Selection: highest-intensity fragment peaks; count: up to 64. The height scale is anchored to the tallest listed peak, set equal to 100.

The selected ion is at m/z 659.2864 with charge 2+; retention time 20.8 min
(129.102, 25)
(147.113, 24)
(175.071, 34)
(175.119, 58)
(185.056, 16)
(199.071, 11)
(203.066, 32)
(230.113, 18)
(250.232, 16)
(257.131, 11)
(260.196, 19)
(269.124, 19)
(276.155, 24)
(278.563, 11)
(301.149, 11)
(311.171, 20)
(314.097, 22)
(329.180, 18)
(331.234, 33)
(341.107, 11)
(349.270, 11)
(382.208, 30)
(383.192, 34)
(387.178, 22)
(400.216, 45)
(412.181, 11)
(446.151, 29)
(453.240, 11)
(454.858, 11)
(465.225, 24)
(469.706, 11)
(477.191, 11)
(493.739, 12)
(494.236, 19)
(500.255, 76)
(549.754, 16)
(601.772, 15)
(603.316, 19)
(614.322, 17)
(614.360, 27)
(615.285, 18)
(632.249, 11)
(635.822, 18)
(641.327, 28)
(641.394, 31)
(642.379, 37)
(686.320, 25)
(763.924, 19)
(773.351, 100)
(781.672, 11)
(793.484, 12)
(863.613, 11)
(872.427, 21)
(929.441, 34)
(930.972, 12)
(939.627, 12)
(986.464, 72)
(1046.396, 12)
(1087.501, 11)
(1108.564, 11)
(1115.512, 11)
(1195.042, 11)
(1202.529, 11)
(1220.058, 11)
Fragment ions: {"175.071": "a2", "175.119": "y1", "185.056": "b2-18", "203.066": "b2", "301.149": "GGVS internal", "314.097": "b3-18", "387.178": "y7^2+", "446.151": "b5", "465.225": "y9^2+", "493.739": "y10^2+", "500.255": "y4", "601.772": "y12^2+", "615.285": "y5", "632.249": "b7", "686.320": "y6", "773.351": "y7", "872.427": "y8", "929.441": "y9", "986.464": "y10", "1115.512": "y11", "1202.529": "y12"}
Top candidate: DSEGGVSAN[+0.9840]HTSR
Match probability: 99%
Other contenders: n/a
Modifications: deamidation on N9 | Matched intensity: 46% | Protein: Peroxisomal multifunctional enzyme type 2 (HSD17B4, P51659) | Protein positions: 303-315 | Neutral mass: 1316.558 Da

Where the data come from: Organism: Homo sapiens. Conditions of this sample: clinical group: histologically normal; time: adult; material: ovary; extract: SDS-PAGE gel protein fractionation; method: gel fractionation, LTQ Orbitrap Elite; fraction: 11. Fragmentation = HCD.